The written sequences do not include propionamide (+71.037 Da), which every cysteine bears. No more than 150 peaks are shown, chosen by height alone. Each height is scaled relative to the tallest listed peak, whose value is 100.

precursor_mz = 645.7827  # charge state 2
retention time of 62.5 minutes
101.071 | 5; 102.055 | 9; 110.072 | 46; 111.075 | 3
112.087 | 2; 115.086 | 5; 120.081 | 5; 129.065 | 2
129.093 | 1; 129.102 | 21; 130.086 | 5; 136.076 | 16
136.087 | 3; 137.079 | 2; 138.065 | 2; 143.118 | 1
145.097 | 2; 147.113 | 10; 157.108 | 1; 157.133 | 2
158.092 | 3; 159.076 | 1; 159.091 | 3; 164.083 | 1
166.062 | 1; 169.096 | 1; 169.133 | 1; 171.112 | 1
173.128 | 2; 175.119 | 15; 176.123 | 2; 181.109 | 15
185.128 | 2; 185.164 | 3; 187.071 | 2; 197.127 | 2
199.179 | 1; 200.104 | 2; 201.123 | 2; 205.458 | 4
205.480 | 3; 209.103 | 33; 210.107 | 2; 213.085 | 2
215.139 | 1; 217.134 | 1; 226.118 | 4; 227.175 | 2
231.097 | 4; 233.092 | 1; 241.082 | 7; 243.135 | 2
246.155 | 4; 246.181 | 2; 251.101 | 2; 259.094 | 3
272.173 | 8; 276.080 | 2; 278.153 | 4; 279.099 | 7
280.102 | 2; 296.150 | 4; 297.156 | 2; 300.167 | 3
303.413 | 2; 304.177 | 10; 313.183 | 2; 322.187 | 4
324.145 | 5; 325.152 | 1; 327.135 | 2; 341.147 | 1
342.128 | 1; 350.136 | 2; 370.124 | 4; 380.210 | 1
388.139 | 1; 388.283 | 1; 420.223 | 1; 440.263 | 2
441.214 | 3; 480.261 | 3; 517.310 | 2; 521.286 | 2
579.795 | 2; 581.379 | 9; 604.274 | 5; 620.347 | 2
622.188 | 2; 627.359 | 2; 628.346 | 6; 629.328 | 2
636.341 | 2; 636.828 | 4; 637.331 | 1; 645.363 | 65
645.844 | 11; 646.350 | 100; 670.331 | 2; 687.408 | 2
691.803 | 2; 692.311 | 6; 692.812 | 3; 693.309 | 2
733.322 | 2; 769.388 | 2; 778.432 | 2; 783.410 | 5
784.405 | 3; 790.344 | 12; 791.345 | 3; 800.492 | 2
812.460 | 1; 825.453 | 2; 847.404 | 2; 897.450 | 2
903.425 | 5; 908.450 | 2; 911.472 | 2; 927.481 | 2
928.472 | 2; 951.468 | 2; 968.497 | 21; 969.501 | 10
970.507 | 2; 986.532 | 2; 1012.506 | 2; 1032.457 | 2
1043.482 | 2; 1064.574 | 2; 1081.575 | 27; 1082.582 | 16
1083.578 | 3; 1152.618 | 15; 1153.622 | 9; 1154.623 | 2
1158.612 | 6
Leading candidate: EEELGEYYMK (secure, 99%)
Precursor error: +1.8 ppm | Cleavages seen: 8 of 9 | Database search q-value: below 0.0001 | Protein: Transcription elongation factor SPT5 (SUPT5H, O00267) | Location: 134-143 | Species: Homo sapiens | Measured neutral mass: 1289.551 Da | Order not shown by the fragments: none
Ion assignments:
102.055	a1
129.102	y1-H2O
130.086	y1-NH3
136.076	imm Y
137.079	imm Y 13C
147.113	y1
231.097	a2
241.082	b2-H2O
259.094	b2
278.153	y2
370.124	b3-H2O
388.139	b3
441.214	y3
604.274	y4
733.322	y5
790.344	y6
791.345	y6 13C
903.425	y7
1032.457	y8

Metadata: The sample originates from Homo sapiens. For digestion, trypsin was used. The fragmentation method was HCD, and the measurements were made on Q Exactive HF.